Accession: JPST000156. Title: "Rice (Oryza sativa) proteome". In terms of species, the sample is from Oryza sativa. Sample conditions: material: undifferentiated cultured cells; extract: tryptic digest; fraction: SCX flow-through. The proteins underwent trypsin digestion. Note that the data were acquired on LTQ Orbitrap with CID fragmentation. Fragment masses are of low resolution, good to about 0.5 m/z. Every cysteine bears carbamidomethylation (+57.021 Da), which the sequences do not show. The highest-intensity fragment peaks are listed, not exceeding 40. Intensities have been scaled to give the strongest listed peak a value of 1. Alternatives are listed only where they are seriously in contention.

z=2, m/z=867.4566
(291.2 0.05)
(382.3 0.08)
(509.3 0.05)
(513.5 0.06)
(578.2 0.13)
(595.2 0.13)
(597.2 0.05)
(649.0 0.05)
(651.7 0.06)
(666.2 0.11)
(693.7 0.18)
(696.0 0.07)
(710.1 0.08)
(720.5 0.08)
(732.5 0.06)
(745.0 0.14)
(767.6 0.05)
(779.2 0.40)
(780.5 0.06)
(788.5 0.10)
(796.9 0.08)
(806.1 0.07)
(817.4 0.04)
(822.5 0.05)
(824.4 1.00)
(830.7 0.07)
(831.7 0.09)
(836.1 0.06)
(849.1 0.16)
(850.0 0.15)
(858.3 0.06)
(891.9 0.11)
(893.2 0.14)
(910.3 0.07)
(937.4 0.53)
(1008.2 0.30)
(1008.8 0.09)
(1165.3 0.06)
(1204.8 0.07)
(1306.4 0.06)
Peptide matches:
- LSLNAGGLALPSFSDSGK (fairly high)
Modifications: none | Chemical formula: C76H124N20O26 | Monoisotopic mass: 1732.8996 Da | Precursor mass error: -0.5 ppm | Share of listed intensity explained: 43% | Measured neutral mass: 1732.899 Da | Residues the ladder does not order: L1-S2, L3-L8, P11-D15, S16-K18
Interpreted peaks: y3 = 291.2, b7-H2O = 595.2, y7-NH3 = 710.1, y16 2+ = 767.6, b9-NH3 = 780.5, y8 = 824.4, b10 = 910.3, y9 = 937.4, y10 = 1008.2